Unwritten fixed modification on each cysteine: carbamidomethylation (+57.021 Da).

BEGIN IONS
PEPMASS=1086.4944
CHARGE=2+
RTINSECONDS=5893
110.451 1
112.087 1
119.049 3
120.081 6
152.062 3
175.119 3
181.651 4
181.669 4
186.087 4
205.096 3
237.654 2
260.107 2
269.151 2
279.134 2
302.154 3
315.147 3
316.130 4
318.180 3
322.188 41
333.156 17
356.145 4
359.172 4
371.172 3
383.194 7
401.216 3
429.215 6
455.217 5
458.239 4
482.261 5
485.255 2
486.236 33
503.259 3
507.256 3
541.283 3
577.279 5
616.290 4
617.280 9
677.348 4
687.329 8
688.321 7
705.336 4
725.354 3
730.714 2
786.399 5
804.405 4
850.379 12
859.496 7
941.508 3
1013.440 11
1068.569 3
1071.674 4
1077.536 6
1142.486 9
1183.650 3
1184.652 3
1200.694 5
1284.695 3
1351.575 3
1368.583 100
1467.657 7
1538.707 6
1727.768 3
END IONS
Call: QGFLGMAVPEEYGGGGNADFR
How sure: 0.99
Could also be: none close
Explained intensity: 78%
Bond coverage: 11 of 20
Fragment annotation: Imm-R-NH3 (112.09); Imm-F (120.08); y1 (175.12); b2 (186.09); internal-GF (205.10); internal-GMA (260.11); internal-LGM (302.15); b3-H2O (315.15); b3-NH3 (316.13); internal-GFL (318.18); y2 (322.19); b3 (333.16); internal-PEE (356.15); internal-GMAV (359.17); b4-NH3 (429.22); internal-VPEE (455.22); b5-H2O (485.26); b5-NH3 (486.24); b5 (503.26); b6-H2O (616.29); b6-NH3 (617.28); a7 (677.35); b7-H2O (687.33); b7-NH3 (688.32); b7 (705.34); b8-H2O (786.40); b8 (804.41); y9 (850.38); y10 (1013.44); y11 (1142.49); y13-NH3 (1351.58); y13 (1368.58); y14 (1467.66); y15 (1538.71)

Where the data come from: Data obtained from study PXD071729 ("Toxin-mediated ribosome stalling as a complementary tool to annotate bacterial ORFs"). Material from Mycobacterium tuberculosis H37Rv was analysed. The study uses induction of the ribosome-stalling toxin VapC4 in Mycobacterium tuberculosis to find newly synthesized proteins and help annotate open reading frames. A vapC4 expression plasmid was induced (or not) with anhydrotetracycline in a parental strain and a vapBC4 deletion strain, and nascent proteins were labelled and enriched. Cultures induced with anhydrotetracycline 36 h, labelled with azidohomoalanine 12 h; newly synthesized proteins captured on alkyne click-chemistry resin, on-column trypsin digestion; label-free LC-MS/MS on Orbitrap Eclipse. Digestion was done with trypsin. The mass spectrometer was Orbitrap Eclipse.